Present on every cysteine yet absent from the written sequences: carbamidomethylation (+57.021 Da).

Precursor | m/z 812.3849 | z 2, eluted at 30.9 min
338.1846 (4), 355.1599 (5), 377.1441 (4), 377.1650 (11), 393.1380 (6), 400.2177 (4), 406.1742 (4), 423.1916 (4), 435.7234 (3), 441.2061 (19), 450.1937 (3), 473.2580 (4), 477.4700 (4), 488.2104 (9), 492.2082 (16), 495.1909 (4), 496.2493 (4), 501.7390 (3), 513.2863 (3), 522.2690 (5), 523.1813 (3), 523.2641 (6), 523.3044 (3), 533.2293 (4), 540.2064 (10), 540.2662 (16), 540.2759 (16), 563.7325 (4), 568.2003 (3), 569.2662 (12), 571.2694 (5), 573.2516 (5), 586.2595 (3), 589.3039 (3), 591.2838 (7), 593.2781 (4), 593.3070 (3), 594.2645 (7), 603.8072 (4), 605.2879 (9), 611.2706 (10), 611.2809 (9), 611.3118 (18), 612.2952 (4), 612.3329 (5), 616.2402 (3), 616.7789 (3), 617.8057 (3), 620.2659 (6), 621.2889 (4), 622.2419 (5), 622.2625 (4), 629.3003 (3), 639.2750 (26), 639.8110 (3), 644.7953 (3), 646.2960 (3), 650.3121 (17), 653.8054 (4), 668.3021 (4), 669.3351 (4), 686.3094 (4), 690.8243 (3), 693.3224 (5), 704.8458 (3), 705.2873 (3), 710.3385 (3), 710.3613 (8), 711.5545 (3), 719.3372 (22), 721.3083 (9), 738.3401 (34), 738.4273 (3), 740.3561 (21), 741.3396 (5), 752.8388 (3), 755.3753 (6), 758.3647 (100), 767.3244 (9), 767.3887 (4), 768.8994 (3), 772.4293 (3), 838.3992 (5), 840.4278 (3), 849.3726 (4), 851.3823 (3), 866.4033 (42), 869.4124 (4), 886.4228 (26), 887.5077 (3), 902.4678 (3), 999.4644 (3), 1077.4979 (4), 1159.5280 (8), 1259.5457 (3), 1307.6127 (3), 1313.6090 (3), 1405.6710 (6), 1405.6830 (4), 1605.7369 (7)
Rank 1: VFNDYVQPNTQVAE
Reliability: 90%
Monoisotopic mass: 1622.7577 Da
Error: -1.5 ppm
Intensity explained: 48%
Bond coverage: 5 of 13
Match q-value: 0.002
Protein: Lipoprotein (CCNA_02747, A0A0H3CD03)
Organism: Caulobacter vibrioides
Precursor neutral mass: 1622.755 Da
Termini: one end was not made by the enzyme
Order taken from the database: V1-Y5, P8-N9, T10-V12, A13-E14
Annotation: y7 at 758.3647, b7 at 866.4033, b6 at 738.3401, y8 at 886.4228, b5 at 639.2750, y7-H2O at 740.3561, int(QPNT) at 441.2061, int(PNTQVA) at 611.3118, int(PNTQV) at 540.2759, int(NDYV) at 492.2082, int(FNDY) at 540.2064, a5 at 611.2809, int(NDY) at 393.1380, b12 at 1405.6710, y7-NH3 at 741.3396, b7-NH3 at 849.3726, int(TQVA) at 400.2177, int(FND) at 377.1441, b9 at 1077.4979

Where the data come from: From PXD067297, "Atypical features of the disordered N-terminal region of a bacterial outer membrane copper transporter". Organism(s): Caulobacter vibrioides NA1000. Recorded for this sample: strain: NA1000; medium: PYE. Cleavage enzyme: trypsin. Acquisition was done on timsTOF Pro.